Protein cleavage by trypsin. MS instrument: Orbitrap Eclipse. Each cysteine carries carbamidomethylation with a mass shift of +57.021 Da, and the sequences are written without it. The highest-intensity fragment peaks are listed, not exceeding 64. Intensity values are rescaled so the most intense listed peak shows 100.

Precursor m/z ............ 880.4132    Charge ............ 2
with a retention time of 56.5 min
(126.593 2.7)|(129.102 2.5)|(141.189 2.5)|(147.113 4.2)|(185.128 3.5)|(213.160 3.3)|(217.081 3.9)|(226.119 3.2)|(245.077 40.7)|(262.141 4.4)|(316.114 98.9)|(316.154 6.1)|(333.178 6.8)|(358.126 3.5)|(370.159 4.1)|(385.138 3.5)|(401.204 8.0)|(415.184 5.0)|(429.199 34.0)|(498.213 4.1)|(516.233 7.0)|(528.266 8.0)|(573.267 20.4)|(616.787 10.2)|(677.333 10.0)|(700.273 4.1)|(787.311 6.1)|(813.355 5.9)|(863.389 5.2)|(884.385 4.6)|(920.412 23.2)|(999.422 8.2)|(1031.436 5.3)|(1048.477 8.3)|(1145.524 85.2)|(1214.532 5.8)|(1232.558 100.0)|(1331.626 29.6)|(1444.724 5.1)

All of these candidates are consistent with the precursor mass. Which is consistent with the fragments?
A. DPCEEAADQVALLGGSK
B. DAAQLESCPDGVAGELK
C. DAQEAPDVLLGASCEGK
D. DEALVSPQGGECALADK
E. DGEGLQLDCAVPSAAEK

DEALVSPQGGECALADK, candidate D. Count the b and y ions that match: 1 for A, 1 for B, 2 for C, 17 for D and 1 for E.

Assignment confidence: 99%
Labelled peaks: y1 147.113, y2 262.141, y3 333.178, y6 677.333, y8 863.389, y9 920.412, y10 1048.477, y11 1145.524, y11 2+ 573.267, y12 1232.558, y12 2+ 616.787, y13 1331.626, y14 1444.724, b2 245.077, b3 316.114, b4 429.199, b5 528.266, y1-H2O 129.102, y3-NH3 316.154, y10-NH3 1031.436, y10-NH3 2+ 516.233, y12-H2O 1214.532, a2 217.081, a4 401.204, int(AL) 185.128, int(LV) 213.160, int(PQ) 226.119